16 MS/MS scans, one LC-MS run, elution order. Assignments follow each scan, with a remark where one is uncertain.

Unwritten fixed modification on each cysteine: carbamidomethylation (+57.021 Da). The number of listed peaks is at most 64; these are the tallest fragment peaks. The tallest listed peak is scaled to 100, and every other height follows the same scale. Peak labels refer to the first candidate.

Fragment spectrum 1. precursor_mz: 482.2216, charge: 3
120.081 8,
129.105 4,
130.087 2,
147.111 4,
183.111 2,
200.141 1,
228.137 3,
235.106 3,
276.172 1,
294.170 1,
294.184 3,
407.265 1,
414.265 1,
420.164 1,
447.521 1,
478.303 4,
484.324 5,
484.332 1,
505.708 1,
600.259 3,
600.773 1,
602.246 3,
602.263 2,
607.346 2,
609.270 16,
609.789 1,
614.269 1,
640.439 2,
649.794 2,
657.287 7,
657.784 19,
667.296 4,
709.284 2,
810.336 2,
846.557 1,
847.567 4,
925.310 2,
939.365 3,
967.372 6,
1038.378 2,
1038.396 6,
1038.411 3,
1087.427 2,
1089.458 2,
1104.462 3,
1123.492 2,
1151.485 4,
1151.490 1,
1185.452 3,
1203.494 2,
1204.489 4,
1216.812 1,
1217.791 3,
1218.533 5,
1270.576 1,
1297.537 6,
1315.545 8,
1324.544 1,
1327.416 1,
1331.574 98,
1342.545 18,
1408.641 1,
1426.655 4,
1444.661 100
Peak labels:
y1+	147.111
y2+	294.184
y3+	407.265
y4+	478.303
y5+	607.346
y9+	1104.462
y10++	609.270
y11+	1331.574
b2+	228.137
b8+	967.372
b9+	1038.411
b10+	1151.490
y1-NH3+	130.087
y2-H2O+	276.172
y9-NH3+	1087.427
y10-H2O++	600.259
y11-H2O++	657.287
y11-NH3++	657.784
a2+	200.141
a10+	1123.492
precursor+	1444.661
imm(F)	120.081
Ranked matches:
- INLNSEEEALFK, carrying a calcium ion in place of two protons (+37.947 Da) at an undetermined site, probability 90%
Observed mass: 1443.643 Da

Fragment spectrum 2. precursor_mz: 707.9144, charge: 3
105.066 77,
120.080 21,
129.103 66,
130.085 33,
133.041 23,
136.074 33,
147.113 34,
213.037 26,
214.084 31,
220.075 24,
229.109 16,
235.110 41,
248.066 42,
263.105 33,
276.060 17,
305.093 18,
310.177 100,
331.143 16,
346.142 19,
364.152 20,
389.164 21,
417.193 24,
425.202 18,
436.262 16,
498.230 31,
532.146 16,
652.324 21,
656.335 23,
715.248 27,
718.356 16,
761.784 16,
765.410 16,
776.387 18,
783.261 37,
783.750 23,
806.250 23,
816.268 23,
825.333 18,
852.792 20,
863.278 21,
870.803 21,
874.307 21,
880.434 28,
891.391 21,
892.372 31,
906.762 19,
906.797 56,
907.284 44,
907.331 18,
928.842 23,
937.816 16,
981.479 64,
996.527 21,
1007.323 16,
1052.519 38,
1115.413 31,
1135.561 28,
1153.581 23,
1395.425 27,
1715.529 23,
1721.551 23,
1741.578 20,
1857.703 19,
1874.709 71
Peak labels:
y1+	147.113
y2+	310.177
y3+	425.202
y8+	1115.413
y12++	852.792
y14+	1874.709
b2+	248.066
b3+	305.093
b8+	1007.323
y1-H2O+	129.103
y1-NH3+	130.085
y14-H2O++	928.842
a2+	220.075
internal-CGL	331.143
imm(Y)	136.074
Ranked matches:
- SCGLCDLYPCCLCDYK, carrying a calcium ion in place of two protons (+37.947 Da) at an undetermined site, probability 40%
Observed mass: 2120.721 Da

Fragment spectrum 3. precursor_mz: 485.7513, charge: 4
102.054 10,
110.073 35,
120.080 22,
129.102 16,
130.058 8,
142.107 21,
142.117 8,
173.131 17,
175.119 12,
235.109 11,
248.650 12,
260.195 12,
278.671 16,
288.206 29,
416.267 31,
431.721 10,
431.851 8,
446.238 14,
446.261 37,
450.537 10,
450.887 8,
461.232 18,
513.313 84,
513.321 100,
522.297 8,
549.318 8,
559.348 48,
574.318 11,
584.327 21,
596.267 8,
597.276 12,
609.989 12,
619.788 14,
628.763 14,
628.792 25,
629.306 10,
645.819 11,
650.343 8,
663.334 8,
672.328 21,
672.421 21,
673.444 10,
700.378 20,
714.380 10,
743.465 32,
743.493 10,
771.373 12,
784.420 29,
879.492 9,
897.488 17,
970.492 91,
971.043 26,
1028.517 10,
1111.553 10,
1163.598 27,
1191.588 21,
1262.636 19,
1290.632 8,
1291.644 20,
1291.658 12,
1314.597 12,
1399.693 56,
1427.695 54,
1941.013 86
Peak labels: nothing assigned
Ranked matches: no peptide assigned
Observed mass: 1938.976 Da

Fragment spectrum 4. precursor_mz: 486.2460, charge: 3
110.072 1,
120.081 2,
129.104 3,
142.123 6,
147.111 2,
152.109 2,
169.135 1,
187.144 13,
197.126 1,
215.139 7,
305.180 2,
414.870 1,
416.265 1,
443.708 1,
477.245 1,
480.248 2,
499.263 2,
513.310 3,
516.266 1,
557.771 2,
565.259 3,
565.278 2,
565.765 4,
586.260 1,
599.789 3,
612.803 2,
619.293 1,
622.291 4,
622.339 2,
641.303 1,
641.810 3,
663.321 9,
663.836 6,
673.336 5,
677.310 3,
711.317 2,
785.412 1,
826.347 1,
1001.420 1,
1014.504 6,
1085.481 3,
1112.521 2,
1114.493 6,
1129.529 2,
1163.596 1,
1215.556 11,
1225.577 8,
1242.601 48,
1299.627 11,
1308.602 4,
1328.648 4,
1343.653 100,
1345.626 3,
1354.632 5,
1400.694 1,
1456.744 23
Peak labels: nothing assigned
Ranked matches: no peptide assigned
Observed mass: 1455.716 Da

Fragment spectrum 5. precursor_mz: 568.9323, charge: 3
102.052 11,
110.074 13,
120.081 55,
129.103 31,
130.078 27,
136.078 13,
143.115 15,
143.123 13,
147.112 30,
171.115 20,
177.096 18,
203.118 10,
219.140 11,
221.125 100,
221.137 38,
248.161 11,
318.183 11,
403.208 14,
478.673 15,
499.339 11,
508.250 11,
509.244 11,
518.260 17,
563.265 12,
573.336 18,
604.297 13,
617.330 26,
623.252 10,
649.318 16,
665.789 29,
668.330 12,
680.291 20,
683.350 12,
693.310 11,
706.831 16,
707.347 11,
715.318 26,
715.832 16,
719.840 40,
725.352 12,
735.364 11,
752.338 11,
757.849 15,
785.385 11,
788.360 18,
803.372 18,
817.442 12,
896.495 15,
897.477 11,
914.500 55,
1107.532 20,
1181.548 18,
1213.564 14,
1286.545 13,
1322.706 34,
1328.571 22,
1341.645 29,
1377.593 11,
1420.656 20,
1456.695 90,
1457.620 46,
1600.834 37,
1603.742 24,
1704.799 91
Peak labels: nothing assigned
Ranked matches: no peptide assigned
Observed mass: 1703.775 Da

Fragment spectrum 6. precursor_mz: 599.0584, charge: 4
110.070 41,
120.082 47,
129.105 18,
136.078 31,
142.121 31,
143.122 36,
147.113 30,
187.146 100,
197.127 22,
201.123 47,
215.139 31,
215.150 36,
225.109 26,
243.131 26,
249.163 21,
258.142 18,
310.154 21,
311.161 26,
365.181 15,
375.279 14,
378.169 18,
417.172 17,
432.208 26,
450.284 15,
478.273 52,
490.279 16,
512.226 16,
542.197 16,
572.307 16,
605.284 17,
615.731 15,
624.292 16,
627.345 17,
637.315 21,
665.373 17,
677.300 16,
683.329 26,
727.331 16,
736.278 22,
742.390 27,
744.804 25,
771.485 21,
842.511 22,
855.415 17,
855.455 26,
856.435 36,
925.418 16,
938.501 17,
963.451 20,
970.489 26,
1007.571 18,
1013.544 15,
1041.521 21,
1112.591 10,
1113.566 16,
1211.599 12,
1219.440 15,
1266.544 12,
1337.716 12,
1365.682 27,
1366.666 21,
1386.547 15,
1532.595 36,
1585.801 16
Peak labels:
y1+	147.113
y4+	490.279
y5+	627.345
y7+	855.455
y8+	970.489
y9+	1041.521
y13+	1365.682
b2+	215.139
y15-H2O+	1585.801
b2-H2O+	197.127
a2+	187.146
imm(H)	110.070
imm(Y)	136.078
Ranked matches:
- LTLYDIAHTPGVAADLS[Formyl]HIETK, probability 40%
Observed mass: 2392.204 Da

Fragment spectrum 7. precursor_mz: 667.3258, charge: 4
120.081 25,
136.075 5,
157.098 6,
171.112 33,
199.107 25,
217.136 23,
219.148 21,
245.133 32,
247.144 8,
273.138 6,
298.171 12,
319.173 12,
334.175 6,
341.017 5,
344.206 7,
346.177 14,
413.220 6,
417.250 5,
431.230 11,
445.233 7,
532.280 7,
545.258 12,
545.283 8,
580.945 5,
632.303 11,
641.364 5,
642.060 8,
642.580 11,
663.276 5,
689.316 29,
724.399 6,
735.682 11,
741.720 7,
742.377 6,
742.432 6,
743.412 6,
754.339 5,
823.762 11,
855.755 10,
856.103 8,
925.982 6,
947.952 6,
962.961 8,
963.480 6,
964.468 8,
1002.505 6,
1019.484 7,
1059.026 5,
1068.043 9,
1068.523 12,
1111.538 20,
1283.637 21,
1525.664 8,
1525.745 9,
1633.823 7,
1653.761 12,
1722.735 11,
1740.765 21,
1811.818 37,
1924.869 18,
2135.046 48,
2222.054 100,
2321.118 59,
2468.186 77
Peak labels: nothing assigned
Ranked matches: no peptide assigned
Observed mass: 2665.274 Da

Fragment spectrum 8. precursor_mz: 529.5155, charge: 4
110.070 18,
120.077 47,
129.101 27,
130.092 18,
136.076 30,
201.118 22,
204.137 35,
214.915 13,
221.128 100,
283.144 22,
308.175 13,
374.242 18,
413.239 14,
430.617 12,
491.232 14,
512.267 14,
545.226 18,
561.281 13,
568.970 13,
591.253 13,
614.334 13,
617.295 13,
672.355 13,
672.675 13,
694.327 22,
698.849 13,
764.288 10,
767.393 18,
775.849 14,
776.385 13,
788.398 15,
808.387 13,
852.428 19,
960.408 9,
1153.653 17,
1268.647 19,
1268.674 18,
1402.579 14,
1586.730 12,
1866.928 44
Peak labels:
y2+	204.137
y4+	374.242
y12+	1268.647
y13++	698.849
y14++	767.393
y16++	852.428
y17+	1866.928
y1-H2O+	129.101
a2+	221.128
imm(H)	110.070
imm(F)	120.077
imm(Y)	136.076
Ranked matches:
- TFYGLHQDFPSVVLVGLGK + a calcium ion in place of two protons (+37.947 Da) (site open), probability 35%
Observed mass: 2114.033 Da

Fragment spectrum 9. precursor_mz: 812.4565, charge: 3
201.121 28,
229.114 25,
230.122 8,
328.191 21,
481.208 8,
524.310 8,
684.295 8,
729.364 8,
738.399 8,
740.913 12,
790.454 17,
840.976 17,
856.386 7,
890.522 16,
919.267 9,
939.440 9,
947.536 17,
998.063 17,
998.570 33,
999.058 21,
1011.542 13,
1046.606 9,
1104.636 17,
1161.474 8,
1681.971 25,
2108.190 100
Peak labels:
y6+	729.364
y12++	740.913
y13++	790.454
y14++	840.976
y15++	890.522
y16++	947.536
y17++	998.063
y18+	2108.190
b2+	229.114
b3+	328.191
b5-H2O+	524.310
b7-NH3+	738.399
a2+	201.121
y17++ 13C	998.570
Ranked matches:
- DIVLTNVTVVQLLR[Methyl]QPCPVTR, probability 35%
Observed mass: 2434.348 Da

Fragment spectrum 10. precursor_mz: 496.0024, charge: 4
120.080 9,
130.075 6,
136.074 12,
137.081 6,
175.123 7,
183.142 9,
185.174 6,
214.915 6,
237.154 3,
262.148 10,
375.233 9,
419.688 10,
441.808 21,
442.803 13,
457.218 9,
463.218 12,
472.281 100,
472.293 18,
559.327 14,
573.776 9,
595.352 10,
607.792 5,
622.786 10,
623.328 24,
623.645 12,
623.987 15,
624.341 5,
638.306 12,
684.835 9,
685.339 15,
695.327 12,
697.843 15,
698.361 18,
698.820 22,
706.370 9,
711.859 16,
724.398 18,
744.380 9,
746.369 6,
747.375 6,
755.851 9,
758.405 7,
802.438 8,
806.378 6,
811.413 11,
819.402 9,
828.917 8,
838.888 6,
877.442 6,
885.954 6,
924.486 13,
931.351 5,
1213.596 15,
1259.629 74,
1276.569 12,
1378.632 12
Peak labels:
y2+	262.148
y3+	375.233
y4+	472.293
y5+	559.327
y15++	828.917
y16++	885.954
b12+	1259.629
y7-NH3+	819.402
y16-NH3++	877.442
imm(Y)	136.074
Ranked matches:
- LPNGLVIASLENYSPISR and a calcium ion in place of two protons (+37.947 Da), position not fixed by the fragments, probability 40%
Observed mass: 1979.980 Da

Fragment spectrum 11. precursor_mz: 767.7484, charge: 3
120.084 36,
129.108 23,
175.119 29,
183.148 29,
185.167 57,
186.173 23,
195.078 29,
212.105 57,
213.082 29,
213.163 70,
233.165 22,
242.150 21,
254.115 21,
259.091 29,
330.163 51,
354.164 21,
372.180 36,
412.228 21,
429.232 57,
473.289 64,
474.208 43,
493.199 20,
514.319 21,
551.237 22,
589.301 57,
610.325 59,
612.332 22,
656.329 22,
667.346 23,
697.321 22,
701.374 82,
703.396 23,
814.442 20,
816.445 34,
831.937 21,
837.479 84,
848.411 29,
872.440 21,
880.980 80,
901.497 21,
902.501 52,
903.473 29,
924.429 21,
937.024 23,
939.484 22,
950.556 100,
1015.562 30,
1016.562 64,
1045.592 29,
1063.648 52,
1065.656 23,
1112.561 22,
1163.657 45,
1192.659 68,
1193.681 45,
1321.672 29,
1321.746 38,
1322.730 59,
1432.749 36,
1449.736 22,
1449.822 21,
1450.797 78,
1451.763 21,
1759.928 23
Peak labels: nothing assigned
Ranked matches: no confident match
Observed mass: 2300.223 Da

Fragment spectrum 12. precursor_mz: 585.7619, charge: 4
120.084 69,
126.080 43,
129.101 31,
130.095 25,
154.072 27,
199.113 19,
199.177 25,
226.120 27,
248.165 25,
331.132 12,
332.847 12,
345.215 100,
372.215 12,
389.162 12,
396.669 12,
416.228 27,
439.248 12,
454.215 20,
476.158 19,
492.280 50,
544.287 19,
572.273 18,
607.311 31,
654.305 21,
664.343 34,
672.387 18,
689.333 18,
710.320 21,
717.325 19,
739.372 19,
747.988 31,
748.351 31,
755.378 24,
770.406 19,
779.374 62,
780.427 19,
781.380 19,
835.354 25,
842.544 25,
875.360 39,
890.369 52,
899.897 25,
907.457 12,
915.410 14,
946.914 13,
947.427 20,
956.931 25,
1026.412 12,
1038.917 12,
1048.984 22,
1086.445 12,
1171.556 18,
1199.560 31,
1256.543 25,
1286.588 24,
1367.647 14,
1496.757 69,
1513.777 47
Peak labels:
y2+	248.165
y3+	345.215
y4+	492.280
y5+	607.311
y6+	664.343
y7+	779.374
y8++	454.215
y14++	835.354
y17++	1048.984
b9+	1086.445
b10+	1199.560
b11+	1286.588
y15-H2O++	890.369
y16-H2O++	946.914
y16-NH3++	947.427
b3-H2O+	226.120
b7-NH3+	755.378
a10+	1171.556
imm(F)	120.084
Ranked matches:
- VSGWLQTEFLSFQDGDFPTK + a calcium ion in place of two protons (+37.947 Da) (site open), probability 90%
Observed mass: 2339.018 Da

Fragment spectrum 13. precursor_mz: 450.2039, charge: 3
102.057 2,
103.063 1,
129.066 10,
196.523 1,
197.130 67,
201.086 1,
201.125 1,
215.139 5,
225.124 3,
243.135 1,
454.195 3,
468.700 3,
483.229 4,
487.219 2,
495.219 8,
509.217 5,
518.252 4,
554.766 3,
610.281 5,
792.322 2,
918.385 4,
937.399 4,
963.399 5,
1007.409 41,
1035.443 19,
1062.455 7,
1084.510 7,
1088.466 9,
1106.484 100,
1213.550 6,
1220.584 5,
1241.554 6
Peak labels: nothing assigned
Ranked matches: unidentified
Observed mass: 1347.590 Da

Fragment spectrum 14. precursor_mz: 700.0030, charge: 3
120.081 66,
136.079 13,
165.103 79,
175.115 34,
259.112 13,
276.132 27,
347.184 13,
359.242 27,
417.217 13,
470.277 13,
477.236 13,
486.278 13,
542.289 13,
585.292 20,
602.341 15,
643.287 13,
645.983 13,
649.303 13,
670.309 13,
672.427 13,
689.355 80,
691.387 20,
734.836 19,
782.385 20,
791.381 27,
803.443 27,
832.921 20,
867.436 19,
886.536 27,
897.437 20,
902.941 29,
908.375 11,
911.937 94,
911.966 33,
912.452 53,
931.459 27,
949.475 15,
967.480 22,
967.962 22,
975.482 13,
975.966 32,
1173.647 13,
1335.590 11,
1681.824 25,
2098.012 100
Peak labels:
y3+	359.242
y6+	689.355
y11++	670.309
y12++	734.836
y13++	791.381
y16++	911.937
y17++	975.966
b2+	276.132
y4-H2O+	470.277
y5-NH3+	585.292
y13-H2O++	782.385
y15-H2O++	867.436
y16-H2O++	902.941
y17-NH3++	967.480
b2-NH3+	259.112
b8-H2O+	908.375
precursor+	2098.012
imm(F)	120.081
Ranked matches:
- FQAAVLEELQELSNEALR with a calcium ion in place of two protons (+37.947 Da) (unlocalised), probability 40%
Observed mass: 2096.987 Da

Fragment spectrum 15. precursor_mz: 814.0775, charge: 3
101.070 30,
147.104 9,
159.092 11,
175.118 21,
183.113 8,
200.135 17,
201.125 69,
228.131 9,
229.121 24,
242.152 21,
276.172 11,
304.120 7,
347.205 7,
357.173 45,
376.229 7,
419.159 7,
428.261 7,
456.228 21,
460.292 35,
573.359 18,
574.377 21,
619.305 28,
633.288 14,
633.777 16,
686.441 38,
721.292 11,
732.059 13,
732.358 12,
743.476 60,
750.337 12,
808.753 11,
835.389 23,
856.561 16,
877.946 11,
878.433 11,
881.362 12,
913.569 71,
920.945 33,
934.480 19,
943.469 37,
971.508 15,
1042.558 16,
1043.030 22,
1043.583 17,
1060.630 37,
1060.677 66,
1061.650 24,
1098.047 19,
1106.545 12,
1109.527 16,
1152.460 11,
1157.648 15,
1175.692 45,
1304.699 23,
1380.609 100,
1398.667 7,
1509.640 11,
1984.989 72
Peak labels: nothing assigned
Ranked matches: no peptide assigned
Observed mass: 2439.211 Da

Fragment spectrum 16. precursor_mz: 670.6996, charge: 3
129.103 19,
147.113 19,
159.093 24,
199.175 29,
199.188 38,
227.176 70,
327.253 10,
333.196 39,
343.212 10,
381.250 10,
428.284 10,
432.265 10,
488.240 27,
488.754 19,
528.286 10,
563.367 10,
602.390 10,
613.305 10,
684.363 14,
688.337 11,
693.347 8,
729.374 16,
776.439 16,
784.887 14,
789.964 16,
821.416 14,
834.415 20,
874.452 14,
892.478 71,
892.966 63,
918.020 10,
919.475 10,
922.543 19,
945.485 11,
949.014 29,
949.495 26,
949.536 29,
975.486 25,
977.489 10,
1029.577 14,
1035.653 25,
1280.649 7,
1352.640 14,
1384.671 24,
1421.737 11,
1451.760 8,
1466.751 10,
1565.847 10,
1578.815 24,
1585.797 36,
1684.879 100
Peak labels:
y1+	147.113
y2+	333.196
y3+	432.265
y7+	922.543
y13+	1585.797
y14+	1684.879
y15++	892.478
y16++	949.014
b2+	227.176
b9+	975.486
y1-H2O+	129.103
y11-NH3++	684.363
y13-NH3++	784.887
y14-NH3++	834.415
imm(W)	159.093
Ranked matches:
- ILVVSNPVDILTYIVWK + a calcium ion in place of two protons (+37.947 Da) (site open), probability 90%
Observed mass: 2009.077 Da

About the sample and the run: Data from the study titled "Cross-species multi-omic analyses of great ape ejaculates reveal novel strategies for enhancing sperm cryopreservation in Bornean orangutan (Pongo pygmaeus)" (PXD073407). Organisms in this study: Pan troglodytes and Pongo pygmaeus. Sample conditions: material: sperm cells. The peptides come from proteins digested with trypsin. Data were collected on Orbitrap Fusion.